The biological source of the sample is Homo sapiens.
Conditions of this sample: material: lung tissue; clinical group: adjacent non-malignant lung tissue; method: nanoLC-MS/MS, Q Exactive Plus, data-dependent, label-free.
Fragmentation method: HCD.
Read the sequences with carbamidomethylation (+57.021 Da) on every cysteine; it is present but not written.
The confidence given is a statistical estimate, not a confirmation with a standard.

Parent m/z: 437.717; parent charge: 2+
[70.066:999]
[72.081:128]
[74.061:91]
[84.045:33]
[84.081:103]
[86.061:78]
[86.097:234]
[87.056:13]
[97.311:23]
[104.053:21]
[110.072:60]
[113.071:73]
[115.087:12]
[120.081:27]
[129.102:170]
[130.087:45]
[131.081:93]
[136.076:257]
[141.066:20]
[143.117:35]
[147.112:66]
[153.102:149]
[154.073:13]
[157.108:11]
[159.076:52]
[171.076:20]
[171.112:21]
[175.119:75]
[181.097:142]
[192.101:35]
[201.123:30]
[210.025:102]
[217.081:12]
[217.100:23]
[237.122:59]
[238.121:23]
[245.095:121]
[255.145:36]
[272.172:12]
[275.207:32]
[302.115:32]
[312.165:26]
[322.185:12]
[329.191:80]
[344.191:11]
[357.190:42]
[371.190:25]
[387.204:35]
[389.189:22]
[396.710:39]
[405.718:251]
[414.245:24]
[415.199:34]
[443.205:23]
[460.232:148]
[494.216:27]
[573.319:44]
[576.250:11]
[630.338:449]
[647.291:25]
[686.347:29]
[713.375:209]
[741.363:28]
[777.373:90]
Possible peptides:
#1 PM(+15.99)GLMGPR (99%)
Modified residues: oxidation on M2; Intensity explained: 61%; Protein: Collagen alpha-2(I) chain (COL1A2, P08123); Location: 92-99; Taxon: Homo sapiens; Measured neutral mass: 873.419 Da
Peak identities: 70.066 [imm. P] | 86.097 [imm. L/I] | 104.053 [imm. M] | 143.117 [int. GL-CO] | 157.108 [y_1-H2O] | 171.112 [int. GL] | 175.119 [y_1] | 181.097 [b_2-CH4SO] | 217.100 [a_2] | 245.095 [b_2] | 255.145 [y_2-NH3] | 272.172 [y_2] | 302.115 [b_3] | 312.165 [y_3-NH3] | 329.191 [y_3] | 357.190 [y_7-CH4SO²⁺] | 387.204 [a_4] | 389.189 [y_7²⁺] | 405.718 [precursor-CH4SO²⁺] | 415.199 [b_4] | 443.205 [y_4-NH3] | 460.232 [y_4] | 573.319 [y_5] | 630.338 [y_6] | 713.375 [y_7-CH4SO] | 777.373 [y_7]